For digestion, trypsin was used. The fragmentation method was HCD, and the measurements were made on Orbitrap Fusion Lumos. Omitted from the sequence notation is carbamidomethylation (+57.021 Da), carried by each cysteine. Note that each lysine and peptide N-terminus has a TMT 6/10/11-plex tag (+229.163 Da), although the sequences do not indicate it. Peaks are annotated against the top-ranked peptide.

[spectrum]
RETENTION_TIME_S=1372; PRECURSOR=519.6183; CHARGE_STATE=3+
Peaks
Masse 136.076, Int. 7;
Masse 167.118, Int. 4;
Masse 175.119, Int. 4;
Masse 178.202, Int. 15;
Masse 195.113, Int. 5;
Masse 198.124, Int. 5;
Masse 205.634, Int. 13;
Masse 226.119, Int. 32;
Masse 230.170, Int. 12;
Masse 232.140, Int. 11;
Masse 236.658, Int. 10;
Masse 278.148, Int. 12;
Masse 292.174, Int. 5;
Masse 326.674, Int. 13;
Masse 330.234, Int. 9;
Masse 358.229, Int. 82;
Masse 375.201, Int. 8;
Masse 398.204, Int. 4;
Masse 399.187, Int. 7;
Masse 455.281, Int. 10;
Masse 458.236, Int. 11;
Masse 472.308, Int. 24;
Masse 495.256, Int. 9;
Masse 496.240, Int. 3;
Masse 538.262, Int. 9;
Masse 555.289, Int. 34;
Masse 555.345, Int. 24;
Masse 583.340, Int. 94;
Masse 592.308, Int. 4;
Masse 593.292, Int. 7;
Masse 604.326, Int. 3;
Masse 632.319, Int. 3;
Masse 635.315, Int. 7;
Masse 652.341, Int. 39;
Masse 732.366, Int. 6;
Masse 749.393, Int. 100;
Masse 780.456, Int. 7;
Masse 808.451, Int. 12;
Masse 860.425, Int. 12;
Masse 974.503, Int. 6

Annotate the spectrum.
y1 +R = 175.119; y2 +G = 232.140; y4 +PE = 458.236; y5 +P = 555.289; y5^2 = 278.148; y6 +P = 652.341; y6^2 = 326.674; y7 +P = 749.393; y7^2 = 375.201; y9 +PQ = 974.503; b1 +Q = 358.229; b2 +P = 455.281; b3 +Q = 583.340; b5 +PQ = 808.451; y5-NH3 = 538.262; y6-NH3 = 635.315; y7-NH3 = 732.366; y8-NH3 = 860.425; a1 = 330.234; a3 = 555.345; a5 = 780.456; PP-CO internal = 167.118; PP internal = 195.113; PQ-CO internal = 198.124; PQ internal = 226.119; whole tag = 230.170

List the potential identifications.
QPQPQPPPPEGR (almost certain)